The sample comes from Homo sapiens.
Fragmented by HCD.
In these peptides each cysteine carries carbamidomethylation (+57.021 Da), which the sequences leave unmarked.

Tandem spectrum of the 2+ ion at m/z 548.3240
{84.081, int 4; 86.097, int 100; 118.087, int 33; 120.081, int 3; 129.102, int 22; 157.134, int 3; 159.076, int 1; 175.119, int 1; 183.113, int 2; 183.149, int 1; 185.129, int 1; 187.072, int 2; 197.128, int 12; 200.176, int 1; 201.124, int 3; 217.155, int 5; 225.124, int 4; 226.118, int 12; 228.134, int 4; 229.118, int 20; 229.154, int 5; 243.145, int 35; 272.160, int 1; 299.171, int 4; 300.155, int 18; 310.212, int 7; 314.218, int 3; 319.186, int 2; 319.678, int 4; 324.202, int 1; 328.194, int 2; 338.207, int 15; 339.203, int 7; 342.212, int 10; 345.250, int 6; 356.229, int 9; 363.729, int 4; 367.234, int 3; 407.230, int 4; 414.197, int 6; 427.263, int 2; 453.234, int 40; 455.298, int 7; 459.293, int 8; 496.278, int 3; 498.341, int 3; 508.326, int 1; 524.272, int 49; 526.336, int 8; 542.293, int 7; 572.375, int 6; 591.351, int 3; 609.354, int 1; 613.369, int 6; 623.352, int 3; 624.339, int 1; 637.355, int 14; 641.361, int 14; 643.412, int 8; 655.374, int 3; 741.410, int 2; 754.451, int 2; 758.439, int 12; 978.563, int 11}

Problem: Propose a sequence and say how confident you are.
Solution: (-17.03)-QIIDAINKVV (prob. 0.99)

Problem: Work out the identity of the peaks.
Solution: 84.081 -> immonium K-NH3 | 86.097 -> immonium L/I | 118.087 -> y1 | 157.134 -> internal AI-CO | 159.076 -> internal DA-CO | 185.129 -> internal AI | 187.072 -> internal DA | 197.128 -> a2 | 201.124 -> internal ID-CO | 217.155 -> y2 | 225.124 -> b2 | 228.134 -> internal IN | 229.118 -> internal ID | 243.145 -> internal NK | 299.171 -> internal AIN | 300.155 -> internal IDA | 310.212 -> a3 | 338.207 -> b3 | 342.212 -> internal NKV | 345.250 -> y3 | 356.229 -> internal INK | 414.197 -> internal DAIN | 427.263 -> y8-H2O 2+ | 453.234 -> b4 | 455.298 -> internal INKV | 459.293 -> y4 | 496.278 -> a5 | 524.272 -> b5 | 572.375 -> y5 | 637.355 -> b6 | 643.412 -> y6 | 741.410 -> y7-NH3 | 758.439 -> y7 | 978.563 -> b9

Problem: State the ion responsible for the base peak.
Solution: The peak at m/z 86.097 comes from immonium L/I, that is, the immonium ion of leucine or isoleucine.

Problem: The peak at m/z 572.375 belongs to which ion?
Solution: Peak m/z 572.375 -> y5: the last 5 residues (INKVV), charge 1+.